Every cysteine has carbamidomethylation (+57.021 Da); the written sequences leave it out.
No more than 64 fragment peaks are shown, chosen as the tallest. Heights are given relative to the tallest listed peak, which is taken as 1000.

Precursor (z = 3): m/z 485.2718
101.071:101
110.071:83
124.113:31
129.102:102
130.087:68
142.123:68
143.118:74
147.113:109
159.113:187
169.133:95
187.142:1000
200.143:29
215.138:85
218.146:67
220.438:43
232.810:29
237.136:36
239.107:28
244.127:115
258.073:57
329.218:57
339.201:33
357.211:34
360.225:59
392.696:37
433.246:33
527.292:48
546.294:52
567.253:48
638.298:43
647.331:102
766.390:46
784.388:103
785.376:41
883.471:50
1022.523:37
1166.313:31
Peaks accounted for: imm H 110.071; y1-H2O 129.102; y1-NH3 130.087; y1 147.113; a2 187.142; b2 215.138; y2 218.146; int VH 237.136; int SVG 244.127; int ISVG 357.211; y4 360.225; y8 2+ 392.696; y11 2+ 527.292; y6 546.294; y7 647.331; y8-H2O 766.390; y8 784.388; y9 883.471
Candidate: TISVGLVHTADAAAK
Certainty: 99%
Mods: none | Calculated monoisotopic mass: 1452.7936 Da | Mass error: -0.0 ppm | Intensity explained: 67% | Backbone bonds with an ion: 9 of 14 | Source protein: PTS system, mannose-specific IIC component (manM, A0A0H2UNA0) | Residues: 117-131 | Organism: Streptococcus pneumoniae | Observed mass: 1452.794 Da

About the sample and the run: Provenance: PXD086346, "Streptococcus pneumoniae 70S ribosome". The biological material was derived from Streptococcus pneumoniae TIGR4. Sample conditions: strain: TIGR4; material: purified 70S ribosome; extract: in-gel trypsin digest, three gel slices. The protease used was trypsin. Acquired on Q Exactive HF.